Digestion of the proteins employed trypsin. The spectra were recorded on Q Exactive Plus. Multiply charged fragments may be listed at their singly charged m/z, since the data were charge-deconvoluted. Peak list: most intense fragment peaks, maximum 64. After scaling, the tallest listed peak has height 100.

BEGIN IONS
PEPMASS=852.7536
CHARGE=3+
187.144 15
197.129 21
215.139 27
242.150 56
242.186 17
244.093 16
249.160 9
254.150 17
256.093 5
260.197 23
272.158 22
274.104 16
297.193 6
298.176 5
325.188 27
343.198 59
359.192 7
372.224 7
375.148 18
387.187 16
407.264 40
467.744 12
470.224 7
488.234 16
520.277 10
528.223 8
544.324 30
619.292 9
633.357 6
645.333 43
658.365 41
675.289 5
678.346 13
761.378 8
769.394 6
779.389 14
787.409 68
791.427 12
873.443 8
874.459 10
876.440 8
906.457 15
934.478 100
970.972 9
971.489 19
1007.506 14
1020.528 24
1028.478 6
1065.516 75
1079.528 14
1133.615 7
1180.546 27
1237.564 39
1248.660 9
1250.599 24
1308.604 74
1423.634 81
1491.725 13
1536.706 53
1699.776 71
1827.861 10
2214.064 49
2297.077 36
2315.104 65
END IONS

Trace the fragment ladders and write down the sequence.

Precursor m/z 852.7536, charge 3+, neutral mass 2555.239 Da.

y ladder, starting at 19.018 for water plus a proton, read from the C-terminus:
y2 260.197: +241.179 = possibly K + L/I (order not shown)
y3 407.264: +147.067 = F
y4 544.324: +137.060 = H
y5 658.365: +114.041 = N
y6 787.409: +129.044 = E
y7 934.478: +147.069 = F
y8 1065.516: +131.038 = M
y9 1180.546: +115.030 = D
y10 1237.564: +57.018 = G
y11 1308.604: +71.040 = A
y12 1423.634: +115.030 = D
y13 1536.706: +113.072 = L/I
y14 1699.776: +163.070 = Y
y15 1827.861: +128.085 = K
y(n) 2315.104: +487.243 = an open gap
Between the last y ion and the whole peptide (MH+): 241.14 = possibly L/I + Q (order not shown)

b ladder, read from the N-terminal end, beginning with a proton (1.007):
b(n) 242.150: +241.143 = possibly L/I + Q (order not shown)
b(n) 343.198: +101.048 = T
b(n) 1020.528: +677.330 = an open gap
b(n) 1133.615: +113.087 = L/I
b(n) 1248.660: +115.045 = D
b(n) 2297.077: +1048.417 = an open gap
Remainder from the last b ion to MH+ minus water: 241.16 = possibly L/I + Q (order not shown)

Given the precursor mass, the b ion at 343.198 and the y ion at 1827.861 break bonds that are 386.19 apart: an open gap

Reading, N- to C-terminus: <gap 241.143>T<gap 386.19>KYLDAGDMFENHF<gap 241.179> (unresolved stretches are given as masses). Any L could be I.

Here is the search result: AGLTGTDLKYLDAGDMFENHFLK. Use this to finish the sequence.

The gap of 241.143 is AGL, calculated 241.143.
The gap of 386.19 is GTDL, calculated 386.180.
The gap of 241.179 is LK, calculated 241.179.
Whole peptide: calculated 2555.237 Da, measured 2555.239.

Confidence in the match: confident
Fragment annotation: int(LT-CO) at 187.14 | int(LT-H2O) at 197.13 | int(LT) at 215.14 | b3 at 242.15 | y2-H2O at 242.19 | int(EN) at 244.09 | int(GLT-H2O) at 254.15 | int(GTD-H2O) at 256.09 | y2 at 260.20 | int(GLT) at 272.16 | int(GTD) at 274.10 | b4-H2O at 325.19 | b4 at 343.20 | int(TGTD) at 375.15 | int(GTDL) at 387.19 | y3 at 407.26 | y7^2+ at 467.74 | int(DLKY) at 520.28 | int(FENH) at 528.22 | y4 at 544.32 | y10^2+ at 619.29 | y5 at 658.37 | y6-H2O at 769.39 | y6 at 787.41 | y7 at 934.48 | y16^2+ at 970.97 | b10 at 1020.53 | y8 at 1065.52 | b11 at 1133.62 | y9 at 1180.55 | y10 at 1237.56 | b12 at 1248.66 | y11 at 1308.60 | y12 at 1423.63 | b15 at 1491.73 | y13 at 1536.71 | y14 at 1699.78 | y15 at 1827.86 | y19 at 2214.06 | b21 at 2297.08 | y20 at 2315.10